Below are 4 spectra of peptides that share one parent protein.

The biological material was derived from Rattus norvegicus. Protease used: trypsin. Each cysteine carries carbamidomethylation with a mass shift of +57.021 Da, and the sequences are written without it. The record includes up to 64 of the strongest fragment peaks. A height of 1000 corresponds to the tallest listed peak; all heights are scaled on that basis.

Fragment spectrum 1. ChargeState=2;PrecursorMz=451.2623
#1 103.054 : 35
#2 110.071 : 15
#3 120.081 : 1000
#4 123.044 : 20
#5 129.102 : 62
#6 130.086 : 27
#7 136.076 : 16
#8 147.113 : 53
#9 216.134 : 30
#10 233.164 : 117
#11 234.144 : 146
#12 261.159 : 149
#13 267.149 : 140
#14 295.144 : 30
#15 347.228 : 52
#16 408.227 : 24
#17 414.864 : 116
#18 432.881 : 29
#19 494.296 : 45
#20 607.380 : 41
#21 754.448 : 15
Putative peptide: FFLFLSK
How sure: very strong, 99%
Other contenders: -
Explained peaks: 120.081 (Imm-F), 129.102 (y1-H2O), 130.086 (y1-NH3), 147.113 (y1), 216.134 (y2-H2O), 233.164 (int(FL-CO)), 234.144 (y2), 261.159 (int(FL)), 267.149 (a2), 295.144 (b2), 347.228 (y3), 408.227 (b3), 494.296 (y4), 607.380 (y5), 754.448 (y6)

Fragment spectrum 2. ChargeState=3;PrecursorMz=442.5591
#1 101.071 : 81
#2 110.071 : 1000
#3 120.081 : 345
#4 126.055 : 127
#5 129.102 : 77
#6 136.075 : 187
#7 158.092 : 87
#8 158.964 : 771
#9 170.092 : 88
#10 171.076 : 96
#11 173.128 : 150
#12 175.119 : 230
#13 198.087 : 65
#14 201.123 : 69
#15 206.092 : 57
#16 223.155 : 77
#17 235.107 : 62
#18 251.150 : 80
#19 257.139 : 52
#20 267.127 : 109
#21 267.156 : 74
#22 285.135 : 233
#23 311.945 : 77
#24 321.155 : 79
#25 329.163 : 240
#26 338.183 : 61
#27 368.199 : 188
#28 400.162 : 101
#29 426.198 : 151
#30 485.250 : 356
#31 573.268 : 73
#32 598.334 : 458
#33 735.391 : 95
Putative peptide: QSLDFHLFYR
How sure: very strong, 99%
Other contenders: -
Explained peaks: 101.071 (a1), 110.071 (Imm-H), 120.081 (Imm-F), 136.075 (Imm-Y), 158.092 (y1-NH3), 173.128 (int(SL-CO)), 175.119 (y1), 198.087 (b2-H2O), 201.123 (int(SL)), 223.155 (int(HL-CO)), 251.150 (int(HL)), 257.139 (int(FH-CO)), 285.135 (int(FH)), 321.155 (y2-NH3), 338.183 (y2), 368.199 (y5 2+), 400.162 (int(DFH)), 426.198 (b4-H2O), 485.250 (y3), 573.268 (b5-H2O), 598.334 (y4), 735.391 (y5)

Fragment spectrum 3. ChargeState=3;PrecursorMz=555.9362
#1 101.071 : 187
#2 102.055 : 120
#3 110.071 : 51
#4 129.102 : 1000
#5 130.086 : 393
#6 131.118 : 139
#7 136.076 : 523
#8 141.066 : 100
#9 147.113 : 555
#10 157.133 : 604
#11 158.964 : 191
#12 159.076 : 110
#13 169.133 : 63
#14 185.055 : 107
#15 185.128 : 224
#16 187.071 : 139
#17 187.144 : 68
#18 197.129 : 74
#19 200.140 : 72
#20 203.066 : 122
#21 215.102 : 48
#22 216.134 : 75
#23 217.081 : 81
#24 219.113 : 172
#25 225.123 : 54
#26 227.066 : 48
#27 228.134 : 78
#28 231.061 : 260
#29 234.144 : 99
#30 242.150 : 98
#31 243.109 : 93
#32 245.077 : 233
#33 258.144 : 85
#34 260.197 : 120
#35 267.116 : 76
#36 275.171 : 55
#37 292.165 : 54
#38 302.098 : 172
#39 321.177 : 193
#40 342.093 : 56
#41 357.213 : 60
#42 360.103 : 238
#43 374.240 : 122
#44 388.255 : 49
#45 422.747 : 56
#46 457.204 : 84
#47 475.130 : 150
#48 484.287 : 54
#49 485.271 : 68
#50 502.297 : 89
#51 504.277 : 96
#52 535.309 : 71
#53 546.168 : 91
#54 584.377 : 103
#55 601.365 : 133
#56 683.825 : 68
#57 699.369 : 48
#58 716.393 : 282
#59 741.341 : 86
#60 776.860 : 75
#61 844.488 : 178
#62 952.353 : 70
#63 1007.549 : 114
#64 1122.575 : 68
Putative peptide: LADDEDYKDVQNLK
How sure: very strong, 99%
Other contenders: -
Explained peaks: 101.071 (Imm-Q), 102.055 (Imm-E), 129.102 (y1-H2O), 130.086 (y1-NH3), 136.076 (Imm-Y), 147.113 (y1), 157.133 (a2), 159.076 (int(AD-CO)), 185.128 (b2), 187.071 (int(AD)), 200.140 (int(VQ-CO)), 203.066 (int(DD-CO)), 215.102 (int(DV)), 217.081 (int(DE-CO)), 227.066 (int(DE-H2O)), 228.134 (int(VQ)), 231.061 (int(DD)), 243.109 (int(QN)), 245.077 (int(DE)), 260.197 (y2), 292.165 (int(YK)), 302.098 (int(ADD)), 342.093 (int(DDE-H2O)), 357.213 (y3-NH3), 360.103 (int(DDE)), 374.240 (y3), 422.747 (y7 2+), 457.204 (int(DVQN)), 475.130 (int(DDED)), 484.287 (y4-H2O), 485.271 (y4-NH3), 502.297 (y4), 504.277 (y8 2+), 601.365 (y5), 683.825 (y11 2+), 699.369 (y6-NH3), 716.393 (y6), 741.341 (y12 2+), 776.860 (y13 2+), 844.488 (y7), 1007.549 (y8), 1122.575 (y9)

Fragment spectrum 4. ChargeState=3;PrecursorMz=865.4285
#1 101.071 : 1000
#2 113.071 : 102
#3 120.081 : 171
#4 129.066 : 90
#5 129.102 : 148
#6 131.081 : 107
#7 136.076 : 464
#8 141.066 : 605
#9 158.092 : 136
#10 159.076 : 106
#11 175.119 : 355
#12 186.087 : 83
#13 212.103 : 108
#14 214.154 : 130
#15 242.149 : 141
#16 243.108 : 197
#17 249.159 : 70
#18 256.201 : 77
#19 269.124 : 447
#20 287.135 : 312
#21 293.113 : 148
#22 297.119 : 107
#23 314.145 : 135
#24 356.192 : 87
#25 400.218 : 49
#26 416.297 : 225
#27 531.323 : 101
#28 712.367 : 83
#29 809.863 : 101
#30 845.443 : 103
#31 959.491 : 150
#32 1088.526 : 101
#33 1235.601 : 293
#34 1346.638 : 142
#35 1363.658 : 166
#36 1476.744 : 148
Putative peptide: GTQLYEANQLLQFENNAEDLKR
How sure: very strong, 99%
Other contenders: -
Explained peaks: 101.071 (Imm-Q), 120.081 (Imm-F), 131.081 (a2), 136.076 (Imm-Y), 141.066 (b2-H2O), 158.092 (y1-NH3), 159.076 (b2), 175.119 (y1), 186.087 (int(AN)), 214.154 (int(QL-CO)), 242.149 (int(QL)), 243.108 (int(NQ)), 269.124 (b3-H2O), 287.135 (b3), 293.113 (int(YE)), 314.145 (int(ANQ)), 356.192 (int(NQL)), 400.218 (b4), 416.297 (y3), 531.323 (y4), 845.443 (y7), 959.491 (y8), 1088.526 (y9), 1235.601 (y10), 1346.638 (y11-NH3), 1363.658 (y11), 1476.744 (y12)

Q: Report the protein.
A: Spectrin alpha chain, erythrocytic 1 (Spta1, D4A678).